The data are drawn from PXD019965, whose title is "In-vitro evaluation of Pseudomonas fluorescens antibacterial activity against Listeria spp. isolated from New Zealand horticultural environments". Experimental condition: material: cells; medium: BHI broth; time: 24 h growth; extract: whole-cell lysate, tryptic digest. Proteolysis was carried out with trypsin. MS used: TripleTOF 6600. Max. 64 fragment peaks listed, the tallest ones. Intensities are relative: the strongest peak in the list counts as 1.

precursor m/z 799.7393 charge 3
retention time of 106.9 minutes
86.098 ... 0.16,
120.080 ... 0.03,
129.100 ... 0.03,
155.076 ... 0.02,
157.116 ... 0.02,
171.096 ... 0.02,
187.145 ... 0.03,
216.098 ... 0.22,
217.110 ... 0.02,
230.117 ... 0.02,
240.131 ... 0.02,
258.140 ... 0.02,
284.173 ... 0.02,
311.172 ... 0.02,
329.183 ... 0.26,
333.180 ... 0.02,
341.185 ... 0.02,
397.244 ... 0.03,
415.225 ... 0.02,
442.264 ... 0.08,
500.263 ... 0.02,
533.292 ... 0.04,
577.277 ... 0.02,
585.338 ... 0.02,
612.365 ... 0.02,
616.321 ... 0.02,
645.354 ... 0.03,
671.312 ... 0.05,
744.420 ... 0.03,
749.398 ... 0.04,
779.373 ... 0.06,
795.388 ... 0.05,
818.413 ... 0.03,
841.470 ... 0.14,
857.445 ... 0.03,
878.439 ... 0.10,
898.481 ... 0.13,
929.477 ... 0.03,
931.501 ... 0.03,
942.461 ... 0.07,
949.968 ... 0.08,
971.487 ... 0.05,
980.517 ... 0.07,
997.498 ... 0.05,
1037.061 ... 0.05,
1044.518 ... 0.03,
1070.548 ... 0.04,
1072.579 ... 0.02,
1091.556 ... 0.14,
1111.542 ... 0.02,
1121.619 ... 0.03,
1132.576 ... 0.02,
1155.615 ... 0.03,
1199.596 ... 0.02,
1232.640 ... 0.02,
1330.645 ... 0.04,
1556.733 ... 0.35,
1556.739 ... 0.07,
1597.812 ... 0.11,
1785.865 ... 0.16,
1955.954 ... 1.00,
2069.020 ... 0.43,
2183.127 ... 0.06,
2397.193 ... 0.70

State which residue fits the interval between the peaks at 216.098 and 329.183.
The observed gap, 113.085, agrees with the residue mass of leucine or isoleucine (L/I), 113.084.

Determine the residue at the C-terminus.
Lysine, symbol K.

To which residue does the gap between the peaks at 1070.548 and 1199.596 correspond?
Gap of 129.048 observed, consistent with residue mass 129.043 for glutamate (E).

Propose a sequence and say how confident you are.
{"TNLLGLTQPEMEKFFDSIGEK": "99%"}

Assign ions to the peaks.
ion	m/z
immonium L/I	86.098
immonium F	120.080
b2	216.098
y2-18	258.140
b3-18	311.172
b3	329.183
y3	333.180
b4	442.264
y5	533.292
b6	612.365
y7	795.388
b8	841.470
y8	942.461
y16^2	949.968
y9	1070.548
y19^2	1091.556
y10	1199.596
y11	1330.645
y13	1556.733
y15	1785.865
y17	1955.954
y18	2069.020
p	2397.193